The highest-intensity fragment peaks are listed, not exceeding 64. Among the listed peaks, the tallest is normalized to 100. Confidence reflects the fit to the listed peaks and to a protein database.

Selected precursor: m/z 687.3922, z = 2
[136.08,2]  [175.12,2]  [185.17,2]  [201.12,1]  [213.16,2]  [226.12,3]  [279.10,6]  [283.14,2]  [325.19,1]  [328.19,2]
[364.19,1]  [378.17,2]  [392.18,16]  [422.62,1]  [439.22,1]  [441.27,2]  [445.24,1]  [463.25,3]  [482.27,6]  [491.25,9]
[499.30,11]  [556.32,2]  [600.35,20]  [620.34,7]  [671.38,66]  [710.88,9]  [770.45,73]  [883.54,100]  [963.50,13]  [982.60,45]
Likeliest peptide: YDIVLVATPLNR - 0.99
Chemical formula: C63H104N16O18
Monoisotopic mass: 1372.7715 Da
Backbone bonds with an ion: 8 of 11
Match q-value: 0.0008
Precursor neutral mass: 1372.770 Da
Termini: one end was not made by the enzyme
Order not shown by the fragments: Y1-D2, P9-N11
Peak annotations:
  175.12 y1
  499.30 y4
  600.35 y5
  671.38 y6
  770.45 y7
  883.54 y8
  982.60 y9
  279.10 b2
  392.18 b3
  491.25 b4
  482.27 y4-NH3
  364.19 a3
  463.25 a4
  185.17 int IV-CO
  213.16 int IV
  325.19 int PLN
  328.19 int DIV
  441.27 int DIVL
  136.08 immonium Y

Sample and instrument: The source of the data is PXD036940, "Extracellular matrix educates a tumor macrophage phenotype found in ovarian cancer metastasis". The sample was obtained from Homo sapiens. Recorded for this sample: clinical group: ovarian cancer metastasis; extract: ECM enrichment, urea solubilization, trypsin digest. Proteolysis: trypsin. These spectra were measured on Q Exactive.